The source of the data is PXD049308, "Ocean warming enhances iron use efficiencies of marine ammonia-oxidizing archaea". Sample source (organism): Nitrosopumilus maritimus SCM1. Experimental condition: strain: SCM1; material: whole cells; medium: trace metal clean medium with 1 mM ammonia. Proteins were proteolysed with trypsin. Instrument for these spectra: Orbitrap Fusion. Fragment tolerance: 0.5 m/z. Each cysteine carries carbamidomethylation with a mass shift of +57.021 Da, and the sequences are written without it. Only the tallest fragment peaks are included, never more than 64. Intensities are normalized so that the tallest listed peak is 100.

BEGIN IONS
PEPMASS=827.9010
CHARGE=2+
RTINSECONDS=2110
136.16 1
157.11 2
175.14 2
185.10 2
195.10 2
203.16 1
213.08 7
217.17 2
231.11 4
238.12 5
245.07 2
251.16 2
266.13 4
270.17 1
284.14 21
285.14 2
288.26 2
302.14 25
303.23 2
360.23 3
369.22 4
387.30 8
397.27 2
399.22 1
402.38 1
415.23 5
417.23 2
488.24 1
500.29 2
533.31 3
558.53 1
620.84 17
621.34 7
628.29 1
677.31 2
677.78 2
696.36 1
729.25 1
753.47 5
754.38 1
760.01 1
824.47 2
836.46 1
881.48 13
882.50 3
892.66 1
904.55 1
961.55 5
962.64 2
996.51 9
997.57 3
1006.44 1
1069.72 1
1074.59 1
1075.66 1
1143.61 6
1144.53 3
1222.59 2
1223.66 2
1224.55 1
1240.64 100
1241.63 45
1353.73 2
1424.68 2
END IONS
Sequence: ETAIPFDGAGYMLNR 99%
Theoretical neutral mass: 1653.7821 Da; Intensity explained: 79%; Cleavages seen: 11 of 14; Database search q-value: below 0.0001; From protein: Geranylgeranyl reductase (Nmar_1514, A9A4V6); Residues: 93-107; Taxon: Nitrosopumilus maritimus; Order not fixed by the main ion series: E1-T2, M12-N14
Annotated peaks:
175.14 y1
533.31 y4
696.36 y5
753.47 y6
824.47 y7
881.48 y8
996.51 y9
1143.61 y10
1240.64 y11
620.84 y11++
677.31 y12++
231.11 b2
302.14 b3
415.23 b4
157.11 y1-H2O
213.08 b2-H2O
284.14 b3-H2O
387.30 a4
136.16 Y immonium
754.38 y6 iso1
882.50 y8 iso1
997.57 y9 iso1
1144.53 y10 iso1
1241.63 y11 iso1